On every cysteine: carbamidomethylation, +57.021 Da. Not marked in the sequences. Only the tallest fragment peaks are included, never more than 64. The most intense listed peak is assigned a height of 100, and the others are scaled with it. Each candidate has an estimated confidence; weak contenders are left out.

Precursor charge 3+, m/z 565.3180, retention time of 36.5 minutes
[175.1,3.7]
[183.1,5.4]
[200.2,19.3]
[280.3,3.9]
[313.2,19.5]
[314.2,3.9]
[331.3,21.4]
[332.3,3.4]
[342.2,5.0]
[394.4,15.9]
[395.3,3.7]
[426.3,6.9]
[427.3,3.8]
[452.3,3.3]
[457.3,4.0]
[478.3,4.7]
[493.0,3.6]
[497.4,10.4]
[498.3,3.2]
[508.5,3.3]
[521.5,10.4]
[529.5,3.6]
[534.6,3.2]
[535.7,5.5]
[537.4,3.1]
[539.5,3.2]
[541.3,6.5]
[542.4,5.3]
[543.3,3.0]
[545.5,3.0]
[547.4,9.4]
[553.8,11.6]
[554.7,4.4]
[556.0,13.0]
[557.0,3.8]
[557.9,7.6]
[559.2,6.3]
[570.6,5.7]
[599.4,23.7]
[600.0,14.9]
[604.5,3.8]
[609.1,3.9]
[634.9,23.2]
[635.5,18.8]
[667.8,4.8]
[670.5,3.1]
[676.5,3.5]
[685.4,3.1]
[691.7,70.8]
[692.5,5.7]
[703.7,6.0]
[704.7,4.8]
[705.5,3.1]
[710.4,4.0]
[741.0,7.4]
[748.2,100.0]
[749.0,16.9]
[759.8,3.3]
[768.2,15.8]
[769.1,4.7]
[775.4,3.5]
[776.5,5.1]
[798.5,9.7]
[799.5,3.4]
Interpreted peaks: 175.1 [y1 +R], 670.5 [y6], 521.5 [y10++], 634.9 [y13++ +AGV], 691.7 [y14++ +I], 748.2 [y15++ +I], 200.2 [b2 +AQ], 313.2 [b3 +I], 426.3 [b4 +I], 497.4 [b5 +A], 710.4 [b8 +GVG], 183.1 [b2-NH3], 537.4 [b6-NH3]
Top candidate: AQIIAGVGSNITAHSVR (99%)
Modifications: none
Formula: C72H124N24O23
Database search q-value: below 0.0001
Source protein: 4-hydroxy-tetrahydrodipicolinate synthase (dapA, U1F8H2)
Protein positions: 76-92

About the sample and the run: The sample was sourced from Cutibacterium granulosum DSM 20700. For digestion, trypsin was used. Fragmentation: CID; instrument: Orbitrap Fusion Lumos. Fragment m/z values are accurate only to about 0.5.